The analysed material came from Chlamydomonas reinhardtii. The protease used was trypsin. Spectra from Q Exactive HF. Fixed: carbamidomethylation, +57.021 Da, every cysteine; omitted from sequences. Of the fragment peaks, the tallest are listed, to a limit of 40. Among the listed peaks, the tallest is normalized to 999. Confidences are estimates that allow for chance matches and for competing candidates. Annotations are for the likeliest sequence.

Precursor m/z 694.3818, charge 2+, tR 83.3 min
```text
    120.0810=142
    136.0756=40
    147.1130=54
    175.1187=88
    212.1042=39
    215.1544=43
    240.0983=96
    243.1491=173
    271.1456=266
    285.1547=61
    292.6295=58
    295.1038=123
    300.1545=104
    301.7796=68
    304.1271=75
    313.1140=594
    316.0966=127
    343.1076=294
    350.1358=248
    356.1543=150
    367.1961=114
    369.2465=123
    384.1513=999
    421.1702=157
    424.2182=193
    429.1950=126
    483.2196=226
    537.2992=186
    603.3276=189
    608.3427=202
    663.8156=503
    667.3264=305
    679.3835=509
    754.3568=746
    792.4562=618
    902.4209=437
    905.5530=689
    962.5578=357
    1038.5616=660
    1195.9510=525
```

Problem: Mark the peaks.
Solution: y1 +K at 147.11 | y3 +GY at 367.20 | y4 +G at 424.22 | y5 +I at 537.30 | y6 +A at 608.34 | y7 +A at 679.38 | y8 +L at 792.46 | y9 +L at 905.55 | b3 +[Gln->pyro-Glu]-QSN at 313.11 | b4 +A at 384.15 | b5 +V at 483.22 | b3-H2O at 295.10 | a4 at 356.15 | int NAV at 285.15 | int LLAA at 369.25 | imm. Y at 136.08

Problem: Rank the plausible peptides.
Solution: [Gln->pyro-Glu]-QSNAVLLAAIGGYK (confidence 0.99)

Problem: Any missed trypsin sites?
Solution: None were missed.

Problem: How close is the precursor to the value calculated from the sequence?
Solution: m/z (calc) = 694.3826; error = -1.2 ppm.